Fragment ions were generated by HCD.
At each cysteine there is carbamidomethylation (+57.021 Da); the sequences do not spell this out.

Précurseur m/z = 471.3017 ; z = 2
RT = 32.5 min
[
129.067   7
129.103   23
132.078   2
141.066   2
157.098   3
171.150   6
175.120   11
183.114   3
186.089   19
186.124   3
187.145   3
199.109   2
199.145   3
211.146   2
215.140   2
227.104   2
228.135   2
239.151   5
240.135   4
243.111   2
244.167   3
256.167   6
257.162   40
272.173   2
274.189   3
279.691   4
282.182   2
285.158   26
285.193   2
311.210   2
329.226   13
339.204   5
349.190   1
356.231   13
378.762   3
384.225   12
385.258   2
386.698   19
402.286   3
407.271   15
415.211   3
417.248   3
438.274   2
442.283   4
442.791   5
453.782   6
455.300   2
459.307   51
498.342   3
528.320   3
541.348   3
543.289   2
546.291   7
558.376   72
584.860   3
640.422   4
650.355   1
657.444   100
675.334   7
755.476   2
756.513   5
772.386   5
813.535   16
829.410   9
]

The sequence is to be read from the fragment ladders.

At charge 2+, a precursor m/z of 471.3017 gives a neutral mass of 940.589 Da.

With water plus a proton (19.018) as the starting point, the y ladder from the C-terminus reads:
y1 175.120: +156.102 = R
y2 274.189: +99.069 = V
y3 402.286: +128.097 = K
y4 459.307: +57.021 = G
y5 558.376: +99.069 = V
y6 657.444: +99.068 = V
y7 756.513: +99.069 = V
y8 813.535: +57.022 = G
MH+ minus the last y ion: 128.06 = a mass that would fit Q, or A + G

Beginning at a proton (1.007), read the b ions from the N-terminus:
b? 129.067: +128.060 = a mass that would fit Q, or A + G
b? 186.089: +57.022 = G
b? 285.158: +99.069 = V
b? 384.225: +99.067 = V

Result: (128.060 Da)GVVVGKVR, incomplete where a mass is shown.

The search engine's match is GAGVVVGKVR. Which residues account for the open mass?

- GA: calculated 128.059, observed 128.060
Its calculated mass is 940.582 Da, and the precursor gives 940.589.

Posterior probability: 99%
Marked peaks:
* 129.067 = b_2
* 129.103 = int GV-CO
* 157.098 = int GV
* 171.150 = int VV-CO
* 175.120 = y_1
* 186.089 = b_3
* 186.124 = int GK
* 199.145 = int VV
* 228.135 = int AGV
* 256.167 = int GVV
* 257.162 = y_2-NH3
* 274.189 = y_2
* 279.691 = y_5 2+
* 285.158 = b_4
* 285.193 = int VGK
* 329.226 = y_6 2+
* 356.231 = a_5
* 378.762 = y_7 2+
* 384.225 = b_5
* 385.258 = y_3-NH3
* 402.286 = y_3
* 407.271 = y_8 2+
* 442.283 = y_4-NH3
* 442.791 = y_9 2+
* 459.307 = y_4
* 541.348 = y_5-NH3
* 558.376 = y_5
* 640.422 = y_6-NH3
* 657.444 = y_6
* 756.513 = y_7
* 813.535 = y_8